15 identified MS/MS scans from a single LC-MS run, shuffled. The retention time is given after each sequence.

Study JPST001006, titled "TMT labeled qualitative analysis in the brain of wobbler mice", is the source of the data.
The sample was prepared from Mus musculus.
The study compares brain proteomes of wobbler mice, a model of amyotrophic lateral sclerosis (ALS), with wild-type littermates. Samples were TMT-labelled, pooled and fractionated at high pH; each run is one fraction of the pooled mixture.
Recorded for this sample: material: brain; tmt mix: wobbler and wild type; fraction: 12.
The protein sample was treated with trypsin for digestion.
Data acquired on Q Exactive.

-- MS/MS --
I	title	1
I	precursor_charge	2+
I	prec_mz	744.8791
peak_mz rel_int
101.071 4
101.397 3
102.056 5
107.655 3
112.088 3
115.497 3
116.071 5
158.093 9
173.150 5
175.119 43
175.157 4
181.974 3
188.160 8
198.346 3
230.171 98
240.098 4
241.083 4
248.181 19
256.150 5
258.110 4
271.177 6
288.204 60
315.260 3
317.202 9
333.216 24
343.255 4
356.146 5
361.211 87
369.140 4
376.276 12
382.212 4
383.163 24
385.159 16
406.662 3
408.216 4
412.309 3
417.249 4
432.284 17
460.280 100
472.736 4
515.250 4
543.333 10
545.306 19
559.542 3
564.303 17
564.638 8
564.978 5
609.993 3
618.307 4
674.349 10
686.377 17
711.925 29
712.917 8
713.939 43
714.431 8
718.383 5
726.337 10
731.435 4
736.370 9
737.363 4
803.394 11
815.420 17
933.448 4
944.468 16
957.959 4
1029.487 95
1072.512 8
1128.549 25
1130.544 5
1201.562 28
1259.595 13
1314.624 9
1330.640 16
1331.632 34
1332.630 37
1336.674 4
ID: [+229.1629]-MVPEEEQELR 99%
Matched peaks: y(1) (175.119), y(2) (288.204), y(3) (417.249), y(4) (545.306), y(5) (674.349), y(6) (803.394), y(8) (1029.487), y(8)^2 (515.250), y(9) (1128.549), b(1) (361.211), b(2) (460.280), b(4) (686.377), b(5) (815.420), b(6) (944.468), b(7) (1072.512), b(8) (1201.562), y(1)-NH3 (158.093), y(2)-NH3 (271.177), a(1) (333.216), a(2) (432.284), precursor-NH3^2 (736.370), internal EQ-H2O (240.098), internal EQ (258.110), internal PEE (356.146), Imm-Q (101.071), Imm-E (102.056), Imm-R-NH3 (112.088), whole tag (230.171)
Eluted at 28.6 min

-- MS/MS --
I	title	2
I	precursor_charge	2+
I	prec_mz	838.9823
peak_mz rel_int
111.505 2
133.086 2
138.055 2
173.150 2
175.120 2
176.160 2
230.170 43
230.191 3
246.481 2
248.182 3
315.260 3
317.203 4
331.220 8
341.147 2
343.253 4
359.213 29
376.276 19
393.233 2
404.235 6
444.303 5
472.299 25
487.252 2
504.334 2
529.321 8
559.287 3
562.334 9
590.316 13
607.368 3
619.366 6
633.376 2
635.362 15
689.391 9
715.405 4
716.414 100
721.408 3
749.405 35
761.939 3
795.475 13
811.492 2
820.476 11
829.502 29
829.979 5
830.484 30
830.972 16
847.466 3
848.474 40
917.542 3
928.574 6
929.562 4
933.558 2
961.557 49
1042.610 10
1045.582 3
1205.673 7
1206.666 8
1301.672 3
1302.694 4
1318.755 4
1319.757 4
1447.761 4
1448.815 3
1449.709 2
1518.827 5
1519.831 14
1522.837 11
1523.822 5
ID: [+229.1629]-ELYNVLPGGEK[+229.1629] 99%
Matched peaks: y(1) (376.276), y(3) (562.334), y(4) (619.366), y(5) (716.414), y(6) (829.502), y(7) (928.574), y(8) (1042.610), y(9) (1205.673), y(10) (1318.755), b(1) (359.213), b(2) (472.299), b(3) (635.362), b(4) (749.405), b(5) (848.474), b(6) (961.557), y(6)-H2O (811.492), a(1) (331.220), a(2) (444.303), a(3) (607.368), a(4) (721.408), a(5) (820.476), a(6) (933.558), precursor-H2O^2 (829.979), internal PGGE (341.147), whole tag (230.170), y(9) isotope (1206.666), y(10) isotope (1319.757)
Eluted at 39.0 min

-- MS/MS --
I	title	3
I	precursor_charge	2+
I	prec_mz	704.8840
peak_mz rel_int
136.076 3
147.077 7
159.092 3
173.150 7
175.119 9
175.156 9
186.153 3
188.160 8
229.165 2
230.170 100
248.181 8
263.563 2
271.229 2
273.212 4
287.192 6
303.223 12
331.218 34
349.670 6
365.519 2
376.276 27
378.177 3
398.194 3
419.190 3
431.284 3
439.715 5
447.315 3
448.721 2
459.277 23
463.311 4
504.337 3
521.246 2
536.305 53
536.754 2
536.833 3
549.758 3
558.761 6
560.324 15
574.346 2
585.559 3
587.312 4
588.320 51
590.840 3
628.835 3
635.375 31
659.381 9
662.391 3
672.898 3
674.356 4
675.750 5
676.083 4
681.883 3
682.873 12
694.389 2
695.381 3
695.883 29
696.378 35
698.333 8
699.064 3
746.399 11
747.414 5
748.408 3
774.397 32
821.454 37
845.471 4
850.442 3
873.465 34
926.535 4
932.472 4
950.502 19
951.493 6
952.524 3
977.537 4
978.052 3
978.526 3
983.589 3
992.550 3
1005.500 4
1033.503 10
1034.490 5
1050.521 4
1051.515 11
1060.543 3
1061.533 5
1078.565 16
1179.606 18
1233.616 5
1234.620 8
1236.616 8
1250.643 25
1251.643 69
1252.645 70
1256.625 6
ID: [+229.1629]-TQEWVC[+57.0215]K[+229.1629] 99%
Matched peaks: y(1) (376.276), y(2) (536.305), y(3) (635.375), y(4) (821.454), y(5) (950.502), y(6) (1078.565), b(1) (331.218), b(2) (459.277), b(3) (588.320), b(4) (774.397), b(5) (873.465), b(6) (1033.503), y(6)-H2O (1060.543), y(6)-NH3 (1061.533), a(1) (303.223), a(2) (431.284), a(3) (560.324), a(4) (746.399), a(5) (845.471), a(6) (1005.500), precursor-H2O^2 (695.883), precursor-NH3^2 (696.378), Imm-W (159.092), whole tag (230.170)
Eluted at 29.3 min

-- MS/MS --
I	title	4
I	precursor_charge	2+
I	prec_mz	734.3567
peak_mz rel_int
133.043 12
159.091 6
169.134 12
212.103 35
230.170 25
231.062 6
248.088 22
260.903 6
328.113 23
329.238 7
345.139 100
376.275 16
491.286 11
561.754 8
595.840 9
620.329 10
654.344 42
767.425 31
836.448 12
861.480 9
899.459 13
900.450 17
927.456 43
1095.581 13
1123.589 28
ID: [+229.1629]-NFYLC[+57.0215]PVPND 99%
Matched peaks: y(2) (248.088), y(3) (345.139), b(2) (491.286), b(3) (654.344), b(4) (767.425), b(5) (927.456), b(7) (1123.589), y(2)-NH3 (231.062), y(3)-NH3 (328.113), a(5) (899.459), a(7) (1095.581), internal PN (212.103), Imm-C(cam) (133.043), whole tag (230.170)
Eluted at 43.1 min

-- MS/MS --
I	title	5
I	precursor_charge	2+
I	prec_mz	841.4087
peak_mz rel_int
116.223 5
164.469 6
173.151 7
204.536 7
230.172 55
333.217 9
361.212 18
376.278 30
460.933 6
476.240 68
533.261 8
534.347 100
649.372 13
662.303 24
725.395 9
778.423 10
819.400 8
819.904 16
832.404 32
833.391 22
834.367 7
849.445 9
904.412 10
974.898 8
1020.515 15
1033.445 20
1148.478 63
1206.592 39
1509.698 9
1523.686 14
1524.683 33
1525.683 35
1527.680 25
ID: [+229.1629]-MDGEGNAEDGTK[+229.1629] 99%
Matched peaks: y(1) (376.278), y(3) (534.347), y(4) (649.372), y(5) (778.423), y(6) (849.445), y(8) (1020.515), y(10) (1206.592), b(1) (361.212), b(2) (476.240), b(3) (533.261), b(4) (662.303), b(7) (904.412), b(8) (1033.445), b(9) (1148.478), a(1) (333.217), precursor-H2O^2 (832.404), whole tag (230.172)
Eluted at 20.3 min

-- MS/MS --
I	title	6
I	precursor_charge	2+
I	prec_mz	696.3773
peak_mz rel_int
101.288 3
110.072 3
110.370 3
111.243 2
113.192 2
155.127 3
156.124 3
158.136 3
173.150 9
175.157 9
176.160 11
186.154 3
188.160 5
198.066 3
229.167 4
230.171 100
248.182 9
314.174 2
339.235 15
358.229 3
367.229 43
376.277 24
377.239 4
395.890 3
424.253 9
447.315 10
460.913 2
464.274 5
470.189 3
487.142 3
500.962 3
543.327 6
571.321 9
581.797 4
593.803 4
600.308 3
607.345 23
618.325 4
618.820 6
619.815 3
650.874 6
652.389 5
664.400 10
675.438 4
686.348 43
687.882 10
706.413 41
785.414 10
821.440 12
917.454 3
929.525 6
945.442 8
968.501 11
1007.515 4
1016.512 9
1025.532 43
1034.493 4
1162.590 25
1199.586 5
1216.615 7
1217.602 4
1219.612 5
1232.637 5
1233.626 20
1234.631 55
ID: [+229.1629]-HGFDVC[+57.0215]AK[+229.1629] 99%
Matched peaks: y(1) (376.277), y(2) (447.315), y(3) (607.345), y(4) (706.413), y(5) (821.440), y(6) (968.501), y(7) (1025.532), b(1) (367.229), b(2) (424.253), b(3) (571.321), b(4) (686.348), b(5) (785.414), b(6) (945.442), y(7)-H2O (1007.515), a(1) (339.235), a(3) (543.327), a(6) (917.454), Imm-H (110.072), whole tag (230.171)
Eluted at 24.5 min

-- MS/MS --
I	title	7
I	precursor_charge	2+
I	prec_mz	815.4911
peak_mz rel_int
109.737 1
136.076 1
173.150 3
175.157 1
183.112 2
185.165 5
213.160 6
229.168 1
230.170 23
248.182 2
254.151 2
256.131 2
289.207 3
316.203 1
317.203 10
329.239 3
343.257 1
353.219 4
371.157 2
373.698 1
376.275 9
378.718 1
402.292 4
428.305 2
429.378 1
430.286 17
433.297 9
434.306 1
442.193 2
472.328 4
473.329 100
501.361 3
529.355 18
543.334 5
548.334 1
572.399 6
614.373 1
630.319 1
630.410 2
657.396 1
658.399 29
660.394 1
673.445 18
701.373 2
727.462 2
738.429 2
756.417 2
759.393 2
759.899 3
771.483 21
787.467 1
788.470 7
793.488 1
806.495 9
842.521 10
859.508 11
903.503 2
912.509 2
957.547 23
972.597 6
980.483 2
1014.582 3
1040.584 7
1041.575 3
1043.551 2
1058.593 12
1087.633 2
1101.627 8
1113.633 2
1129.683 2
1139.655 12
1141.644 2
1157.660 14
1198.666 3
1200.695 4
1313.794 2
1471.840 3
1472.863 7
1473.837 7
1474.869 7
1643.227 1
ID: [+229.1629]-SLVEIADTVPK[+229.1629] 99%
Matched peaks: y(1) (376.275), y(2) (473.329), y(3) (572.399), y(4) (673.445), y(5) (788.470), y(6) (859.508), y(7) (972.597), y(8) (1101.627), y(9) (1200.695), y(10) (1313.794), y(10)^2 (657.396), b(1) (317.203), b(2) (430.286), b(3) (529.355), b(4) (658.399), b(5) (771.483), b(6) (842.521), b(7) (957.547), b(8) (1058.593), b(9) (1157.660), b(8)-H2O (1040.584), b(9)-H2O (1139.655), a(1) (289.207), a(2) (402.292), a(3) (501.361), precursor-H2O^2 (806.495), internal LV-CO (185.165), internal LV (213.160), whole tag (230.170)
Eluted at 42.9 min

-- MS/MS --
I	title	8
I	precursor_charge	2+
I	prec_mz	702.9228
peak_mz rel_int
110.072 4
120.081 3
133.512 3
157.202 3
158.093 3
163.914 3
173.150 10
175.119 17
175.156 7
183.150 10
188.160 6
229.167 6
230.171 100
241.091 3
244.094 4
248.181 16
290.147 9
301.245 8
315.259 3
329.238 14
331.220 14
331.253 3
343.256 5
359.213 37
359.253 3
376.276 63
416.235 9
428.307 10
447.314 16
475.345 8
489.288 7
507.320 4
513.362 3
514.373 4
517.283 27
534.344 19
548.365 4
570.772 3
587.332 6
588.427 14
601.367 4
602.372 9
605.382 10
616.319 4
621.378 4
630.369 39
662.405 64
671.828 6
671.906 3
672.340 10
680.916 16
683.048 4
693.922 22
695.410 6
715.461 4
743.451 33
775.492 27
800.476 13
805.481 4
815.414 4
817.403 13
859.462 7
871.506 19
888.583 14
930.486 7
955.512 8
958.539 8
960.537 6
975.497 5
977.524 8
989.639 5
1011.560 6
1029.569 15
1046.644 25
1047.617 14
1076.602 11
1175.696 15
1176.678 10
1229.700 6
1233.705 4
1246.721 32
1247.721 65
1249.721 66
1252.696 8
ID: [+229.1629]-EGTLLGASAK[+229.1629] 99%
Matched peaks: y(1) (376.276), y(2) (447.314), y(3) (534.344), y(4) (605.382), y(5) (662.405), y(6) (775.492), y(7) (888.583), y(9) (1046.644), b(1) (359.213), b(2) (416.235), b(3) (517.283), b(4) (630.369), b(5) (743.451), b(6) (800.476), b(7) (871.506), b(8) (958.539), b(9) (1029.569), y(1)-NH3 (359.253), b(9)-H2O (1011.560), a(1) (331.220), a(3) (489.288), a(4) (602.372), a(5) (715.461), precursor-H2O^2 (693.922), whole tag (230.171)
Eluted at 30.3 min

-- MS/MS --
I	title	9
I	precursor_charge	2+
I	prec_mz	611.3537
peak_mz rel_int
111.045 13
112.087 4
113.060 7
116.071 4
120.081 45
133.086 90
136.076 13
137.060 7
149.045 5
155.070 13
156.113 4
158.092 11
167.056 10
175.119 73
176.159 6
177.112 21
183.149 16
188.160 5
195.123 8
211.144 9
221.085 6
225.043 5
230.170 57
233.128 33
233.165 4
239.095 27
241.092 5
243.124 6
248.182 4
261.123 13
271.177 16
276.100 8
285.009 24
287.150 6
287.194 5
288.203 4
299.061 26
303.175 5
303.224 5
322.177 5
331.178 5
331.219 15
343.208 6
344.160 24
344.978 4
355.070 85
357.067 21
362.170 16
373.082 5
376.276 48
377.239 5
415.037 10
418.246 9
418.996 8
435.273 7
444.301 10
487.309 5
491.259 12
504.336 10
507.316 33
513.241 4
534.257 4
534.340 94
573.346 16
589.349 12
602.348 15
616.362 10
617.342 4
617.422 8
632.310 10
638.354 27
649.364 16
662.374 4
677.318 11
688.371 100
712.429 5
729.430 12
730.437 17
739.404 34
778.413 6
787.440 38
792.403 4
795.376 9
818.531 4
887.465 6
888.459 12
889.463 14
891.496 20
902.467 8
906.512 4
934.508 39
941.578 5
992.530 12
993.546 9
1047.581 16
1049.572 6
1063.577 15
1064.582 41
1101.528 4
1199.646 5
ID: [+229.1629]-TLEDVFLR 99%
Matched peaks: y(1) (175.119), y(2) (288.203), y(3) (435.273), y(4) (534.340), y(5) (649.364), y(6) (778.413), y(7) (891.496), b(1) (331.219), b(2) (444.301), b(3) (573.346), b(4) (688.371), b(5) (787.440), b(6) (934.508), b(7) (1047.581), y(1)-NH3 (158.092), y(2)-NH3 (271.177), y(3)-NH3 (418.246), a(1) (303.224), a(6) (906.512), precursor-H2O^2 (602.348), internal DVF (362.170), Imm-R-NH3 (112.087), Imm-F (120.081), whole tag (230.170)
Eluted at 44.3 min

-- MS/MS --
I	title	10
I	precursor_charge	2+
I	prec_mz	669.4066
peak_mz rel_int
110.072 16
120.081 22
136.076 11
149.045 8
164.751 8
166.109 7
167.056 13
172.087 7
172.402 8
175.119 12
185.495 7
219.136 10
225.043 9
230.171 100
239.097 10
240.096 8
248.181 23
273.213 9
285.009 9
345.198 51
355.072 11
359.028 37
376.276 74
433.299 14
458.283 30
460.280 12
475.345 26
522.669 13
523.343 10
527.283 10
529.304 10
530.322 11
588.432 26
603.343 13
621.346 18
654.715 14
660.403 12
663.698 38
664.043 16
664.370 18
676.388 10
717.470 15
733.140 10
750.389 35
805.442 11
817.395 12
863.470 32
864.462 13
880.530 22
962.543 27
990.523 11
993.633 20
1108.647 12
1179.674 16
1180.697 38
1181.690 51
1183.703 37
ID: [+229.1629]-DIYELVK[+229.1629] 99%
Matched peaks: y(1) (376.276), y(2) (475.345), y(3) (588.432), y(4) (717.470), y(5) (880.530), y(6) (993.633), b(1) (345.198), b(2) (458.283), b(3) (621.346), b(4) (750.389), b(5) (863.470), b(6) (962.543), b(3)-H2O (603.343), precursor-H2O^2 (660.403), Imm-Y (136.076), whole tag (230.171)
Eluted at 41.4 min

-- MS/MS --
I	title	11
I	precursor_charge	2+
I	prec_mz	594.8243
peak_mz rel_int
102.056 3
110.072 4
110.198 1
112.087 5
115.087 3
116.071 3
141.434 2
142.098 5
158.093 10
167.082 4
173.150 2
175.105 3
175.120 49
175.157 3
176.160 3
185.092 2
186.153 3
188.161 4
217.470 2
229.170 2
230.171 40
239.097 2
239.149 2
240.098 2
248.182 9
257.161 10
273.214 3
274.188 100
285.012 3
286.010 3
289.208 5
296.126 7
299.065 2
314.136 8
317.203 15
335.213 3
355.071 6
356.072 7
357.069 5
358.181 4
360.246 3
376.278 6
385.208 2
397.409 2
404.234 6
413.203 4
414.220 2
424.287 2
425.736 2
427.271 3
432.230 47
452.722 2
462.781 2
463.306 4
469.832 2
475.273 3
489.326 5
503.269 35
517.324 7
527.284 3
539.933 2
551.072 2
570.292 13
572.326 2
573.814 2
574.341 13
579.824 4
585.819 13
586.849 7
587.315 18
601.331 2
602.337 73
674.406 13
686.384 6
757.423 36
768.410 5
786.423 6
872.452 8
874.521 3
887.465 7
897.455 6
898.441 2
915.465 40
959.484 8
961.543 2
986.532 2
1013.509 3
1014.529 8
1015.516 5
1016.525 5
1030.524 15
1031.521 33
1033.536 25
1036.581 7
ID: [+229.1629]-SDAVPSEVR 99%
Matched peaks: y(1) (175.120), y(2) (274.188), y(5) (587.315), y(6) (686.384), y(7) (757.423), y(8) (872.452), b(1) (317.203), b(2) (432.230), b(3) (503.269), b(4) (602.337), b(6) (786.423), b(7) (915.465), b(8) (1014.529), y(1)-NH3 (158.093), y(2)-NH3 (257.161), y(5)-NH3 (570.292), b(2)-H2O (414.220), b(6)-H2O (768.410), b(7)-H2O (897.455), a(1) (289.208), a(2) (404.234), a(3) (475.273), a(4) (574.341), a(7) (887.465), a(8) (986.532), precursor-H2O^2 (585.819), internal PS-H2O (167.082), internal PS (185.092), internal PSE-H2O (296.126), internal PSE (314.136), internal VPSE (413.203), Imm-E (102.056), Imm-R-NH3 (112.087), whole tag (230.171)
Eluted at 19.9 min

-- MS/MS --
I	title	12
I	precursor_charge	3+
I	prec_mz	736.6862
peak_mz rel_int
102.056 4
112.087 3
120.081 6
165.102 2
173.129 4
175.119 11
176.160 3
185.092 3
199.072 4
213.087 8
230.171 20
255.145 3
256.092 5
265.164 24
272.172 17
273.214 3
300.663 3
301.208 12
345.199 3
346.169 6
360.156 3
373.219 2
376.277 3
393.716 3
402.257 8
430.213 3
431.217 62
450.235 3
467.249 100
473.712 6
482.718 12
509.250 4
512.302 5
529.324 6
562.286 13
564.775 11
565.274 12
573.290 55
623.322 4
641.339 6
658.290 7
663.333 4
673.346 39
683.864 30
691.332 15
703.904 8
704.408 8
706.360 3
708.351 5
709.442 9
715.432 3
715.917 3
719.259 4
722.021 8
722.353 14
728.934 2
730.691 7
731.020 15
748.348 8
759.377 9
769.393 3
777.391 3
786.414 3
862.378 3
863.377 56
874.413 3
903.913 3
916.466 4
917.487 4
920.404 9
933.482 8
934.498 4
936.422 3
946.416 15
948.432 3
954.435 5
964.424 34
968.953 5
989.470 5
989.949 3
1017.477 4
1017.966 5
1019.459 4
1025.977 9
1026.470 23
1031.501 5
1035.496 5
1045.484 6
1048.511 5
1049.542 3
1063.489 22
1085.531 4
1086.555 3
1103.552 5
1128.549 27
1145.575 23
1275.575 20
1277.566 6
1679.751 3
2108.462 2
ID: [+229.1629]-ATC[+57.0215]EGDTVPDFQETRPR 99%
Matched peaks: y(1) (175.119), y(2) (272.172), y(4) (529.324), y(4)^2 (265.164), y(6) (786.414), y(6)^2 (393.716), y(7) (933.482), y(7)^2 (467.249), y(8) (1048.511), y(9) (1145.575), y(9)^2 (573.290), y(11)^2 (673.346), y(13)^2 (759.377), y(15)^2 (903.913), y(16)^2 (954.435), b(1) (301.208), b(2) (402.257), b(3) (562.286), b(4) (691.332), b(5) (748.348), b(6) (863.377), b(7) (964.424), b(8) (1063.489), b(10) (1275.575), b(13) (1679.751), b(15)^2 (968.953), b(16)^2 (1017.477), y(2)-NH3 (255.145), y(4)-NH3 (512.302), y(5)-NH3 (641.339), y(6)-NH3 (769.393), y(7)-NH3 (916.466), y(8)-NH3 (1031.501), y(9)-NH3 (1128.549), y(9)-NH3^2 (564.775), y(12)-NH3^2 (722.353), b(7)-H2O (946.416), b(8)-H2O (1045.484), a(1) (273.214), a(4) (663.333), a(8) (1035.496), precursor-H2O^3 (730.691), precursor-NH3^3 (731.020), internal PD-CO (185.092), internal PD (213.087), internal PDF (360.156), Imm-E (102.056), Imm-R-NH3 (112.087), Imm-F (120.081), whole tag (230.171), y(9)-NH3^2 isotope (565.274)
Eluted at 26.4 min

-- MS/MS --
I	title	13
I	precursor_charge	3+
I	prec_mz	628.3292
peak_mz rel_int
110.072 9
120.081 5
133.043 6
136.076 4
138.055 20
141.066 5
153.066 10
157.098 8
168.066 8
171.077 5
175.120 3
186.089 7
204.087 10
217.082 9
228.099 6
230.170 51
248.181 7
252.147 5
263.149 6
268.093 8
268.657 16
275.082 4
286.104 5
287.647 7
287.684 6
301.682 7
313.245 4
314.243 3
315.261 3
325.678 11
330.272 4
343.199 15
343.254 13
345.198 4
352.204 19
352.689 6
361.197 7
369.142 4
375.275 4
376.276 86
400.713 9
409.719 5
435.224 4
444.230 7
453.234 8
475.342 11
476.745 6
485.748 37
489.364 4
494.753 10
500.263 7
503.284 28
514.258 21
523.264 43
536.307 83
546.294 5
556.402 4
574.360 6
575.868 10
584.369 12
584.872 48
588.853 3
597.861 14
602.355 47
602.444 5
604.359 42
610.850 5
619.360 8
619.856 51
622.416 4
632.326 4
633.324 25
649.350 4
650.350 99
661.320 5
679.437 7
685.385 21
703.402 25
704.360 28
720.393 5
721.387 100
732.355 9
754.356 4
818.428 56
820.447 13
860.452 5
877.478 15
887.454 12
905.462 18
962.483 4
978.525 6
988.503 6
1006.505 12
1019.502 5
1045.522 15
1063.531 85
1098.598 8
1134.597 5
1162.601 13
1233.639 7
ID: [+229.1629]-IC[+57.0215]VTDSTGVANC[+57.0215]K[+229.1629] 99%
Matched peaks: y(1) (376.276), y(2) (536.307), y(2)^2 (268.657), y(3) (650.350), y(3)^2 (325.678), y(4) (721.387), y(4)^2 (361.197), y(6) (877.478), y(7) (978.525), b(1) (343.254), b(2) (503.284), b(3) (602.355), b(4) (703.402), b(5) (818.428), b(6) (905.462), b(7) (1006.505), b(8) (1063.531), b(9) (1162.601), b(10) (1233.639), y(3)-NH3 (633.324), y(4)-NH3 (704.360), y(6)-NH3 (860.452), b(4)-H2O (685.385), b(6)-H2O (887.454), b(7)-H2O (988.503), b(8)-H2O (1045.522), a(1) (315.261), a(3) (574.360), a(9) (1134.597), internal GV (157.098), internal AN (186.089), internal TD (217.082), internal NC[+57.0215] (275.082), Imm-C(cam) (133.043), whole tag (230.170)
Eluted at 30.4 min

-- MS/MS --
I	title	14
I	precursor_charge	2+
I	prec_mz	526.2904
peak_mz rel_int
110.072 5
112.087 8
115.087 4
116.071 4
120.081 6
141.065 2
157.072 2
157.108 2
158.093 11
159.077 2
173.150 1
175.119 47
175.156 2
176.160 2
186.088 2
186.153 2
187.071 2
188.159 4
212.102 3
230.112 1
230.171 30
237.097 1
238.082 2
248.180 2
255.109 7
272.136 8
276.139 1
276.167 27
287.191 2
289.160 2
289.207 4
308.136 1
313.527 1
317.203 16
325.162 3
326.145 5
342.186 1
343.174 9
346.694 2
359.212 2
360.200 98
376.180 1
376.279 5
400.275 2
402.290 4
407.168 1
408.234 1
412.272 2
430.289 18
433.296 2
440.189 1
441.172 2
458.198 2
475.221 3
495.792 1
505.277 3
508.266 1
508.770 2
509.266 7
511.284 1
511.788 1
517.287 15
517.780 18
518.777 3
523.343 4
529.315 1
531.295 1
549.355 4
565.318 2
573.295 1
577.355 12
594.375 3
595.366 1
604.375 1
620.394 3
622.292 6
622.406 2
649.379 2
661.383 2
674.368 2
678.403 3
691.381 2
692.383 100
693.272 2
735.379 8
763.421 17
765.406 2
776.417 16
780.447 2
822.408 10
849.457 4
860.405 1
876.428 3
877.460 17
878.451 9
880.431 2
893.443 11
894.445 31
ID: [+229.1629]-SLFDANR 99%
Matched peaks: y(1) (175.119), y(2) (289.160), y(3) (360.200), y(4) (475.221), y(5) (622.292), y(6) (735.379), b(1) (317.203), b(2) (430.289), b(3) (577.355), b(4) (692.383), b(5) (763.421), b(6) (877.460), y(1)-H2O (157.108), y(1)-NH3 (158.093), y(2)-NH3 (272.136), y(3)-H2O (342.186), y(3)-NH3 (343.174), y(4)-NH3 (458.198), b(2)-H2O (412.272), b(4)-H2O (674.368), a(1) (289.207), a(2) (402.290), a(3) (549.355), precursor-H2O^2 (517.287), precursor-NH3^2 (517.780), internal DA-CO (159.077), internal AN (186.088), internal DA (187.071), Imm-R-NH3 (112.087), Imm-F (120.081), whole tag (230.171)
Eluted at 27.6 min

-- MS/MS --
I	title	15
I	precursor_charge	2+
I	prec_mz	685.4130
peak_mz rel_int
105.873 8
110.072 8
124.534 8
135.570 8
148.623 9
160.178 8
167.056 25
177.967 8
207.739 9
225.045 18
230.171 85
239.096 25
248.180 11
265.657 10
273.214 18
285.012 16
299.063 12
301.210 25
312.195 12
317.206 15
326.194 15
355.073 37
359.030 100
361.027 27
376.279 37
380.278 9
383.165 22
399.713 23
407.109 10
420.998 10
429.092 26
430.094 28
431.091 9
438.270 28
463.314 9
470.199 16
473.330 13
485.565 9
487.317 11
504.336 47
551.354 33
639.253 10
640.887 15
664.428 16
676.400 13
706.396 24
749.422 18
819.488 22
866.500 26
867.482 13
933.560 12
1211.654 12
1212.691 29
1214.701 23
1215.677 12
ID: [+229.1629]-AHIISDQK[+229.1629] 99%
Matched peaks: y(1) (376.279), y(2) (504.336), y(4) (706.396), y(5) (819.488), b(1) (301.210), b(2) (438.270), b(3) (551.354), b(6) (866.500), a(1) (273.214), Imm-H (110.072), whole tag (230.171)
Eluted at 20.6 min